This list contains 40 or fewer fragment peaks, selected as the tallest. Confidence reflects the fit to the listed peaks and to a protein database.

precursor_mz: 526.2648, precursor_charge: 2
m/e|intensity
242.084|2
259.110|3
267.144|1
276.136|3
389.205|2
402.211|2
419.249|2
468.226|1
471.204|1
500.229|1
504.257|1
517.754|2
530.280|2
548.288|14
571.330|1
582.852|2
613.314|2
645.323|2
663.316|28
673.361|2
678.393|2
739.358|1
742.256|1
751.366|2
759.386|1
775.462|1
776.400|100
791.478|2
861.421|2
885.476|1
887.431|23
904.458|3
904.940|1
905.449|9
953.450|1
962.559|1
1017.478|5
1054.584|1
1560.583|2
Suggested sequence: FQLDELMR (99%)
Modified residues: none
Chemical formula: C46H74N12O14S
Mass error: -1.7 ppm
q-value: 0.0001
Measured neutral mass: 1050.515 Da
Ion assignments:
- b(2)-NH3, 259.110
- b(2), 276.136
- y(3), 419.249
- prec-NH3++, 517.754
- y(4)-H2O, 530.280
- y(4), 548.288
- y(5), 663.316
- y(6), 776.400
- y(7)-NH3, 887.431
- y(7), 904.458

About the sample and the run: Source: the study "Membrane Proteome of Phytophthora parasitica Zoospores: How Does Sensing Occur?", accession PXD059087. Taxonomy: Phytophthora nicotianae. Recorded for this sample: material: zoospore flagella membrane fraction; time: zoospore stage; medium: V8 liquid medium, then 2% water agar for 7 days, zoospores released in water; extract: membrane-enriched (Mem-PER), SDS-PAGE gel band in-gel tryptic digest. Digestion: trypsin. For these measurements the instrument was timsTOF Pro.